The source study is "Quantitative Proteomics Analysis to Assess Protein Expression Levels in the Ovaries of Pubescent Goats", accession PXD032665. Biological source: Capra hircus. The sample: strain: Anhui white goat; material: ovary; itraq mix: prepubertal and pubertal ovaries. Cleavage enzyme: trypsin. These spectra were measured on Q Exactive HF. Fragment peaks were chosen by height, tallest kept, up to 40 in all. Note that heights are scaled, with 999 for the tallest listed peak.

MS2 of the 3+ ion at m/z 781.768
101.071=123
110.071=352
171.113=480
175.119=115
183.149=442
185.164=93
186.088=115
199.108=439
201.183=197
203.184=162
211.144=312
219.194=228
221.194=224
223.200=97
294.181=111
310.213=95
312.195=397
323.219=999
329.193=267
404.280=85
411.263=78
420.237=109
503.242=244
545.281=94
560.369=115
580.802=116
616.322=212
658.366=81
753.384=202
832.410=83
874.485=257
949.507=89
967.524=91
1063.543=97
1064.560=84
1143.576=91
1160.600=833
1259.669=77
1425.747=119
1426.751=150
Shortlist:
- [+304.2054]-TPIVGQPSVPGGPVHLC[+71.0371]PGR: 40%
Neutral mass: 2342.282 Da
Marked peaks:
101.071=123 = immonium Q
110.071=352 = immonium H
171.113=480 = ?
175.119=115 = y_1
183.149=442 = ?
185.164=93 = ?
186.088=115 = ?
199.108=439 = ?
201.183=197 = ?
203.184=162 = ?
211.144=312 = ?
219.194=228 = ?
221.194=224 = ?
223.200=97 = ?
294.181=111 = ?
310.213=95 = int(PIV)
312.195=397 = ?
323.219=999 = ?
329.193=267 = y_3
404.280=85 = ?
411.263=78 = ?
420.237=109 = ?
503.242=244 = y_4
545.281=94 = int(PGGPVH)
560.369=115 = ?
580.802=116 = y_11 2+
616.322=212 = y_5
658.366=81 = ?
753.384=202 = y_6
832.410=83 = ?
874.485=257 = ?
949.507=89 = y_8
967.524=91 = ?
1063.543=97 = y_10
1064.560=84 = ?
1143.576=91 = y_11-NH3
1160.600=833 = y_11
1259.669=77 = y_12
1425.747=119 = y_14-H2O
1426.751=150 = y_14-H2O isotope